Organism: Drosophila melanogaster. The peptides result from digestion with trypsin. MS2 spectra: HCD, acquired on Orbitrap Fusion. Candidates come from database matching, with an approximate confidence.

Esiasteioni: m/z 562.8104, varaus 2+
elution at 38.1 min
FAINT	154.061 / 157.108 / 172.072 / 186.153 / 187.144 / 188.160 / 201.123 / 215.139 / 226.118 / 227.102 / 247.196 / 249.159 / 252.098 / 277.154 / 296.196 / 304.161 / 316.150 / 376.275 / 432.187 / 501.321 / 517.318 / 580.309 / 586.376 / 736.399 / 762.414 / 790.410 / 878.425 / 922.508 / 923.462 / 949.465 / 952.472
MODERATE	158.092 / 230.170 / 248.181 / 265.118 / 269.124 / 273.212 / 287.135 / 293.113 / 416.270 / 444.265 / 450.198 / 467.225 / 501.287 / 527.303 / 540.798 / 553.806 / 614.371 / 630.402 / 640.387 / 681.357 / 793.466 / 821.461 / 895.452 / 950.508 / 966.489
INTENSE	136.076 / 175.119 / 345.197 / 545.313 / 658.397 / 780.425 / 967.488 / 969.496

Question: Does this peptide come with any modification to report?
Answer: Yes, namely a TMT 6/10/11-plex tag on the N-terminus.

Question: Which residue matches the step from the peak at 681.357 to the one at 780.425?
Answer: A gap of 99.068 fits valine (V), residue mass 99.068.

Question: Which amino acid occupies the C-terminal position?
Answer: Arginine [R].

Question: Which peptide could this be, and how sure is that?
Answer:
1. [+229.1629]-DVTIYER | secure, 99%

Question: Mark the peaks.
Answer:
- 545.313: b3
- 175.119: y1
- 658.397: b4
- 780.425: y6
- 345.197: b1
- 136.076: immonium Y
- 821.461: b5
- 444.265: b2
- 230.170: whole tag
- 450.198: y3-NH3
- 527.303: b3-H2O
- 630.402: a4
- 640.387: b4-H2O
- 681.357: y5
- 287.135: y2-NH3
- 158.092: y1-NH3
- 293.113: internal YE
- 950.508: b6
- 416.270: a2
- 265.118: internal YE-CO
- 467.225: y3
- 553.806: parent-H2O 2+
- 793.466: a5
- 580.309: y4
- 304.161: y2
- 517.318: a3
- 922.508: a6
- 762.414: y6-H2O
- 215.139: internal TI
- 157.108: y1-H2O
- 249.159: internal IY-CO
- 187.144: internal TI-CO
- 277.154: internal IY
- 201.123: internal VT

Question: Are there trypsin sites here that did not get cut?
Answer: The peptide contains none.

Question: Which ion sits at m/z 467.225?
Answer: Ion: y3. m/z: 467.225. Corresponds to the last 3 residues (YER), charge 1+.